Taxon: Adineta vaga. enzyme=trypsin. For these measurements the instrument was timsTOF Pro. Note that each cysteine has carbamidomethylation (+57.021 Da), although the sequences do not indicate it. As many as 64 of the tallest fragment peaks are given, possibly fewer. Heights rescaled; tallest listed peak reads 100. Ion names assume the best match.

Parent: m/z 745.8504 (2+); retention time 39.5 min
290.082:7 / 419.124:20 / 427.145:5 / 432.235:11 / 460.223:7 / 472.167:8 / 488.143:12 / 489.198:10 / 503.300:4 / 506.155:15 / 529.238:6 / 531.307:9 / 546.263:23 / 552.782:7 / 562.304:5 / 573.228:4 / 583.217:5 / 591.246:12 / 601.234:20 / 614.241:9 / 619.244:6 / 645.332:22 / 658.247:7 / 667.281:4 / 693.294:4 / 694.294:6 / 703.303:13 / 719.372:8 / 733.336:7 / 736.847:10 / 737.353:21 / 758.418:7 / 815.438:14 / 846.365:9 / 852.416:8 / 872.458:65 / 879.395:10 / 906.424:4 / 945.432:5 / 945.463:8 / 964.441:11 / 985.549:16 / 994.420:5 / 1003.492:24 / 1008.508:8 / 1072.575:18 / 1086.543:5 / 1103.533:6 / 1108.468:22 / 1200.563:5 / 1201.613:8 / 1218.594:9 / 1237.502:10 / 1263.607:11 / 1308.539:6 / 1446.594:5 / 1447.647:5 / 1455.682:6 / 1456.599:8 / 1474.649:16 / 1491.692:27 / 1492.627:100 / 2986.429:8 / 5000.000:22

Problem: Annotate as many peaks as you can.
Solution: y4 (546.263), y5 (645.332), y6 (758.418), y7 (815.438), y8 (872.458), y9 (985.549), y10 (1072.575), y11 (1201.613), b2 (290.082), b3 (419.124), b4 (506.155), b5 (619.244), b8 (846.365), b9 (945.432), y4-NH3 (529.238), b4-H2O (488.143), b5-H2O (601.234), b6-H2O (658.247), a5 (591.246), parent-H2O²⁺ (736.847)

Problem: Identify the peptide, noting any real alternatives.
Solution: CEESLGGLVNEQR (confidence 99%)
Likely also present: SPAENDCGMVAWR/2 at m/z 746.82, with y3 (432.235), y4 (531.307), b6 (614.241), y6 (719.372), y7 (879.395), y8 (994.420), y9 (1108.468), y10 (1237.502), y11 (1308.539)